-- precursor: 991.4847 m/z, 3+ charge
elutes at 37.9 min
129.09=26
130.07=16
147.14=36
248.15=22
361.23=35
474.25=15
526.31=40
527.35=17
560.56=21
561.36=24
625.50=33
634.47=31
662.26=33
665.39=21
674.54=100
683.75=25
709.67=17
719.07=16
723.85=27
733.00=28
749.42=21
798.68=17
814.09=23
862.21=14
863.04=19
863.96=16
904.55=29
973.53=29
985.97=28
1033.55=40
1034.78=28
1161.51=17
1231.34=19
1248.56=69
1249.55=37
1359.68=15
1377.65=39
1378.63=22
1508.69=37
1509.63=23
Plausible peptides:
1. LQRKPS(+79.97)TASASASVMESQENQTSILTK [25%]
2. LQRKPSTAS(+79.97)ASASVMESQENQTSILTK [25%]
3. LQRKPST(+79.97)ASASASVMESQENQTSILTK [20%]
4. LQRKPSTASAS(+79.97)ASVMESQENQTSILTK [15%]
Peaks accounted for (best match): {"y1-H2O": 129.09, "y1": 147.14, "y2": 248.15, "y3": 361.23, "y4": 474.25, "b4": 526.31, "b4 iso1": 527.35, "y5": 561.36, "b13-H3PO4 2+": 634.47, "y6": 662.26, "b13-H2O 2+": 674.54, "b13 2+ or b14-H3PO4 2+": 683.75, "b14-H2O 2+": 723.85, "b14 2+": 733.00, "b15-H3PO4 2+": 749.42, "b15 2+ or b22-H2O 3+": 798.68, "b16-H3PO4 2+": 814.09, "b16 2+": 863.04, "y8": 904.55, "b19-H3PO4 2+": 985.97, "y9": 1033.55, "y10": 1161.51, "y11": 1248.56, "y11 iso1": 1249.55, "y12-H2O": 1359.68, "y12": 1377.65, "y12 iso1": 1378.63, "y13": 1508.69, "y13 iso1": 1509.63}

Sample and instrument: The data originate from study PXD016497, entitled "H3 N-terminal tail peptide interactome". Sample source (organism): Xenopus laevis. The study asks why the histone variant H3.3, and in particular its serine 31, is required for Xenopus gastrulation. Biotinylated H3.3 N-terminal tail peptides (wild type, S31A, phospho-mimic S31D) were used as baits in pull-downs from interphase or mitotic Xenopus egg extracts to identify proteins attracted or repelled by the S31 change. Experimental condition: material: egg extract; extract: biotinylated H3.3 N-terminal tail peptide pull-down, streptavidin beads. Proteins were cut into peptides with trypsin. Spectra were recorded on Orbitrap Fusion using HCD fragmentation. Fragments were measured at unit resolution, so match them within 0.5 m/z.